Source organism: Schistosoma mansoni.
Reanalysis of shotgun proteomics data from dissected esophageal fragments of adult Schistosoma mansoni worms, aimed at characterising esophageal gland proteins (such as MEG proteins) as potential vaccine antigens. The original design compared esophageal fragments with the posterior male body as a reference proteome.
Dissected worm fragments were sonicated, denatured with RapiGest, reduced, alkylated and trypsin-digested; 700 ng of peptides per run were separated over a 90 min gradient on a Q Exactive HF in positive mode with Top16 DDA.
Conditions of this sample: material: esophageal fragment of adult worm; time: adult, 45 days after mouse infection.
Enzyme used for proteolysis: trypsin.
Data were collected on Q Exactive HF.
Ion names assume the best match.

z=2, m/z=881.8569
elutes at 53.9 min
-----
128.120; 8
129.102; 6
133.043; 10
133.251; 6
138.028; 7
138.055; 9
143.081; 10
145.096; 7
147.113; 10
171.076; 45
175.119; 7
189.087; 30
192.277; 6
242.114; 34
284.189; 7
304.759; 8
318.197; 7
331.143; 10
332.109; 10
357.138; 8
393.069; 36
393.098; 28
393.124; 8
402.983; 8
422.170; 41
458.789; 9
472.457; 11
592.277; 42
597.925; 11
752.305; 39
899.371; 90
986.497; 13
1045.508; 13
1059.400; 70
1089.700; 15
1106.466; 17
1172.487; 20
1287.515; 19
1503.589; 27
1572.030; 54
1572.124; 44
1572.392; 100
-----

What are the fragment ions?
147.113  y(1) +K
422.170  y(3) +C[+57.0215]D
592.277  y(5) +GL
752.305  y(6) +C[+57.0215]
899.371  y(7) +F
1059.400  y(8) +C[+57.0215]
1172.487  y(9) +L
1287.515  y(10) +D
1503.589  y(12) +TD
189.087  b(2) +ST
129.102  y(1)-H2O
171.076  b(2)-H2O
242.114  b(3)-H2O
331.143  internal C[+57.0215]GL
332.109  internal TDD
133.043  imm(C(cam))

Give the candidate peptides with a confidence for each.
STATDDLC[+57.0215]FC[+57.0215]GLC[+57.0215]DK - near certain

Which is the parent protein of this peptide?
C2H2-type domain-containing protein (A0A3Q0KD05), residues 60 to 74.